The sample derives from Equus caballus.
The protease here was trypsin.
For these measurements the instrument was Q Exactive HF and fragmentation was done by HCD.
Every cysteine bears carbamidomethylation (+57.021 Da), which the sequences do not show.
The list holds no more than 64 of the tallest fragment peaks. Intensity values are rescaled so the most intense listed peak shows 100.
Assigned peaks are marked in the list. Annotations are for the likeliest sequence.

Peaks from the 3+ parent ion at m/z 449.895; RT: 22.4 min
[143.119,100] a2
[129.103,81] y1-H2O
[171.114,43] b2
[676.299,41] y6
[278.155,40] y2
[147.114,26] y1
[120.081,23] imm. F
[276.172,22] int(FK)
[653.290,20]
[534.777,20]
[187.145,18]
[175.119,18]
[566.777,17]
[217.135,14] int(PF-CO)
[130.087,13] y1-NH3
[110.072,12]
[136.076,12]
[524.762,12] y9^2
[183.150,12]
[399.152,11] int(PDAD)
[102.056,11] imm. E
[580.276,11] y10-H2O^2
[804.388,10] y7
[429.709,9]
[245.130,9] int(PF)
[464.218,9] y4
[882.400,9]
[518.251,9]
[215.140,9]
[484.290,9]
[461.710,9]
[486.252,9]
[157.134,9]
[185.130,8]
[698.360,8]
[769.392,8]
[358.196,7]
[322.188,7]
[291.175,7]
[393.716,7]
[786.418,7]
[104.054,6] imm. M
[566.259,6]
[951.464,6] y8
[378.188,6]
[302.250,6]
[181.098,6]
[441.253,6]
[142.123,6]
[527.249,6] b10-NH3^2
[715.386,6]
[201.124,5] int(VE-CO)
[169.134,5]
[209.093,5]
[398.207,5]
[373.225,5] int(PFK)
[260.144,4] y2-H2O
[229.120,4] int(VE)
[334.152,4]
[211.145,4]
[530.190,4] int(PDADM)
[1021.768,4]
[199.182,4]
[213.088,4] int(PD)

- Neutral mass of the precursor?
  1346.663 Da, calculated as (m/z − 1.00728) × 3.

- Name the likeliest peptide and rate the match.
  AVEPFKPDADMK
Estimated confidence: 99%

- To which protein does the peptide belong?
  Uteroglobin (SCGB1A1, Q8MKG2), residues 45 to 56; the same sequence is also encoded elsewhere (other genes: 4).

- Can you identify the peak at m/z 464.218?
  Ion y4 is the peak at m/z 464.218: the last 4 residues (ADMK), charge 1+.